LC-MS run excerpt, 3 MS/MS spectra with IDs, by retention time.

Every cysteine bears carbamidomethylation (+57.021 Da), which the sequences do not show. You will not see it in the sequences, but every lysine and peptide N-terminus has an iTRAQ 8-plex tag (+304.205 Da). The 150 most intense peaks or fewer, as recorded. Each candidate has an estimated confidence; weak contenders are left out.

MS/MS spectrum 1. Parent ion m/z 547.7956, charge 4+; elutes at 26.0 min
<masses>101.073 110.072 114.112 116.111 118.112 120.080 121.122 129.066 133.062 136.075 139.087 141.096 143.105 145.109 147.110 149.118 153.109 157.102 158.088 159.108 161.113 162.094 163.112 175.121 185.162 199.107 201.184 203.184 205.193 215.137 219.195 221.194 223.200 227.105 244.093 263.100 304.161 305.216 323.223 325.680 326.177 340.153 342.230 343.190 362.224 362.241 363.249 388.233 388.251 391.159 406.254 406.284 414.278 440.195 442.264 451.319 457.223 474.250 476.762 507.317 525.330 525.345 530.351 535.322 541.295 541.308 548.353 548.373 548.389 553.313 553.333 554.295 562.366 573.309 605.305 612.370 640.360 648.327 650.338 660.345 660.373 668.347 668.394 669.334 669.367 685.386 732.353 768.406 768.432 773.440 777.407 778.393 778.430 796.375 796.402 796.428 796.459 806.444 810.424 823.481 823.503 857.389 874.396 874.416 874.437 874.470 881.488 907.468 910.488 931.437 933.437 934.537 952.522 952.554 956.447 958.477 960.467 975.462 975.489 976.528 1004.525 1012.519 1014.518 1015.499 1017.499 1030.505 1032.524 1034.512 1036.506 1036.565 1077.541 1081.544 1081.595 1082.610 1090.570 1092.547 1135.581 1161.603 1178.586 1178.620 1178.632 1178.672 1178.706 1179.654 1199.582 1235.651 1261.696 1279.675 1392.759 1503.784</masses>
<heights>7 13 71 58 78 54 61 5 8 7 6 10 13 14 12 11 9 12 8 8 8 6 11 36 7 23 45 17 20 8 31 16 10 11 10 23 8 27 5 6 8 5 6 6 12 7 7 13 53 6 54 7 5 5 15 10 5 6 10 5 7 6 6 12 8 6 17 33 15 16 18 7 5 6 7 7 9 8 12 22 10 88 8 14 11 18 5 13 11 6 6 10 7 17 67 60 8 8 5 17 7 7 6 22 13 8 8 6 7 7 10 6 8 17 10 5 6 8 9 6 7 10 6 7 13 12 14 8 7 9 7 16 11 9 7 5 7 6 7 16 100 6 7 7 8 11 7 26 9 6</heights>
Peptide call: TFDQLTPEESKER, near certain, 99%
Molecular formula: C81[13C]14H154N24[15N]2O32; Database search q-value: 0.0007
Annotated peaks:
114.11: reporter
116.11: reporter
118.11: reporter
121.12: reporter
175.12: y1
304.16: y2
391.16: internal FDQ
406.25: b1
525.33: a2
535.32: b2-H2O
541.30: y6^2
553.33: b2
640.36: a3
650.34: b3-H2O
668.35: b3
778.39: b4-H2O
796.40: b4
823.50: y4
934.54: y5-H2O
952.52: y5
1004.53: internal PEESKE
1081.60: y6
1090.57: b7-NH3
1161.60: y7-NH3
1178.63: y7
1279.68: y8
1392.76: y9
1503.78: y10-NH3

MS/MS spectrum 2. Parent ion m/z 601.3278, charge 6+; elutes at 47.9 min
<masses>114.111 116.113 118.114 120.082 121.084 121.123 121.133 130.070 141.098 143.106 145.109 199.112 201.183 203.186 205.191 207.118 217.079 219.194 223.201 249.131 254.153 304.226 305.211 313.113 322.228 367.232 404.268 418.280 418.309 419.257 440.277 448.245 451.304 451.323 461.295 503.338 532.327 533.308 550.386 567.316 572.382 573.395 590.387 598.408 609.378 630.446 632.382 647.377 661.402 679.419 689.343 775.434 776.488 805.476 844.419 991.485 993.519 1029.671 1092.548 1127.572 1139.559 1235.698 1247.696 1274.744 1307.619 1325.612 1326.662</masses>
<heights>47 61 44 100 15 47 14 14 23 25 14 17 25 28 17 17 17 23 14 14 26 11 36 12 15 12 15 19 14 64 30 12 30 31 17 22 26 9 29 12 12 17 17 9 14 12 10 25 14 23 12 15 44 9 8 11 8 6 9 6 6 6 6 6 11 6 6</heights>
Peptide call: NIDQSEFEGFSFVNSEFLKPEVK, very likely, 90%
Molecular formula: C144[13C]21H252N37[15N]3O49; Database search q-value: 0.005
Annotated peaks:
114.11: reporter
116.11: reporter
118.11: reporter
121.12: reporter
419.26: b1
451.32: y1
550.39: y2
647.38: b3
679.42: y3
775.43: b4
776.49: y4
991.49: b6
1307.62: b9-NH3

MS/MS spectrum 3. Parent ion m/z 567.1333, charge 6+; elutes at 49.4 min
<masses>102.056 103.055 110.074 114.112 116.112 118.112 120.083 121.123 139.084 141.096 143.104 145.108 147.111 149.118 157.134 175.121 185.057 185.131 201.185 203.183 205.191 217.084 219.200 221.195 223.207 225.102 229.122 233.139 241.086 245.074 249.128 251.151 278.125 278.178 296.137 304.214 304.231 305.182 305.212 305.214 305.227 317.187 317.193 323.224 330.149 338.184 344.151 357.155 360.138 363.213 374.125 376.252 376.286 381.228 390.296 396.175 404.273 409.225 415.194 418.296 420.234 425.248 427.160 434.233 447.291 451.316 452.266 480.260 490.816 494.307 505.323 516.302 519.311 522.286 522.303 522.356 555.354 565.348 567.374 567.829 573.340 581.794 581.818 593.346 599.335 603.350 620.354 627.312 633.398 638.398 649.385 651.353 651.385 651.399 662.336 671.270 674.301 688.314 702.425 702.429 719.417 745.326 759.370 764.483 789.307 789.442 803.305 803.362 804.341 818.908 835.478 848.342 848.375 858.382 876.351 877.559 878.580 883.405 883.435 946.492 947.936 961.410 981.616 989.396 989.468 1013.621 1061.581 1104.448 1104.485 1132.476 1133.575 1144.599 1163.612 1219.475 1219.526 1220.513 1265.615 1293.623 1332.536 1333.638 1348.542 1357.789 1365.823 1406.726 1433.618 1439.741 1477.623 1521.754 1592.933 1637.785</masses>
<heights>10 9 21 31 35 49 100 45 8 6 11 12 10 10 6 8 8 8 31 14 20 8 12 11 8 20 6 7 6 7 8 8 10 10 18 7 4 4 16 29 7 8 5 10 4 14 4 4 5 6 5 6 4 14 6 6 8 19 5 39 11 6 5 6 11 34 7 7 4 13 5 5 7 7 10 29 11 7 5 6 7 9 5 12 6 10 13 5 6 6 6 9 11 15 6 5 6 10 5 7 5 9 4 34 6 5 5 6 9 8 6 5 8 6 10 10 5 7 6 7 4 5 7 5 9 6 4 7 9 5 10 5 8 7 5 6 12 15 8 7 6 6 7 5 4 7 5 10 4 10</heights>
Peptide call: LSDVDRDGMLDDEEFALASHLIEAK, near certain, 99%
Molecular formula: C133[13C]14H237N37[15N]2O50S; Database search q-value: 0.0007
Annotated peaks:
102.06: Imm-E
110.07: Imm-H
114.11: reporter
116.11: reporter
118.11: reporter
278.13: internal ASH-H2O
296.14: internal ASH
305.21: whole tag
317.19: y3-H2O^2
338.18: internal SHL
390.30: a1
418.30: b1
451.32: y1
505.32: b2
522.36: y2
581.79: b8^2
620.35: b3
633.40: y3-H2O
651.40: y3
719.42: b4
764.48: y4
818.91: b12^2
877.56: y5
883.41: b13^2
947.94: b14^2
1144.60: b8-H2O
1293.62: b9
1406.73: b10
1521.75: b11

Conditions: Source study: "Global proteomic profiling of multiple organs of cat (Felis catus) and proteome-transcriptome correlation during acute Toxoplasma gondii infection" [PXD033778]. The sample was taken from Felis catus. Cleavage enzyme: trypsin. Recorded on TripleTOF 5600.